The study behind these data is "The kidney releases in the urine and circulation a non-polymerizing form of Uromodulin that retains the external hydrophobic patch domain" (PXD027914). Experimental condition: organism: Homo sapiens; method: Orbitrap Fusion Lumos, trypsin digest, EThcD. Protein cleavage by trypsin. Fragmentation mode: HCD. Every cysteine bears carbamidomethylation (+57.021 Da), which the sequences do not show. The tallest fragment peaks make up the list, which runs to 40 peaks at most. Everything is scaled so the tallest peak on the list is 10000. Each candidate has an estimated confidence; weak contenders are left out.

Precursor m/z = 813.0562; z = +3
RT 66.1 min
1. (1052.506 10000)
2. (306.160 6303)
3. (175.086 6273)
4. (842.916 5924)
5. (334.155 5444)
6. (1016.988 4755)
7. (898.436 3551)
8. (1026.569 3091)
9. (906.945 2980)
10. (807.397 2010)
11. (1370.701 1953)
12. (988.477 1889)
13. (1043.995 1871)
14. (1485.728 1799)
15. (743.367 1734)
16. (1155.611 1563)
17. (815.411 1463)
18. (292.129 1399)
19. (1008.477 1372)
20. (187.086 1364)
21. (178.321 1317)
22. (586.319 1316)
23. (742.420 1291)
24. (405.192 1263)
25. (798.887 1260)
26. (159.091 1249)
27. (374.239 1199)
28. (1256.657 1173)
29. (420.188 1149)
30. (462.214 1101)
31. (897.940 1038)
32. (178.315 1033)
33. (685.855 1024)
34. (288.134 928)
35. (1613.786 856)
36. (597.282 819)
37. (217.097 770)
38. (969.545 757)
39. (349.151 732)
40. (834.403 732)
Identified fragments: {"374.24": "y3+", "586.32": "y5+", "742.42": "y6+", "969.55": "y9+", "1026.57": "y10+", "1155.61": "y11+", "1256.66": "y12+", "1370.70": "y13+", "685.86": "y13++", "1485.73": "y14+", "743.37": "y14++", "1613.79": "y15+", "807.40": "y15++", "842.92": "y16++", "906.95": "y17++", "988.48": "y18++", "1016.99": "y19++", "1052.51": "y20++", "334.16": "b2+", "405.19": "b3+", "462.21": "b4+", "798.89": "y15-NH3++", "834.40": "y16-NH3++", "897.94": "y17-H2O++", "898.44": "y17-NH3++", "1008.48": "y19-NH3++", "1044.00": "y20-NH3++", "306.16": "a2+", "292.13": "internal YQ", "349.15": "internal GYQ", "420.19": "internal AGYQ", "159.09": "imm. W"}
Candidate: FWAGYQAQDNTEGGAVRPDQVK
Confidence: 99%
Modifications: none
Elemental formula: C107H157N31O35
Calculated mass: 2436.1458 Da
Precursor error: +0.4 ppm
Share of listed intensity explained: 84%
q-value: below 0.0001
Neutral mass: 2436.147 Da
Residues the ladder does not order: F1-W2, G14-V16, P18-D19, Q20-K22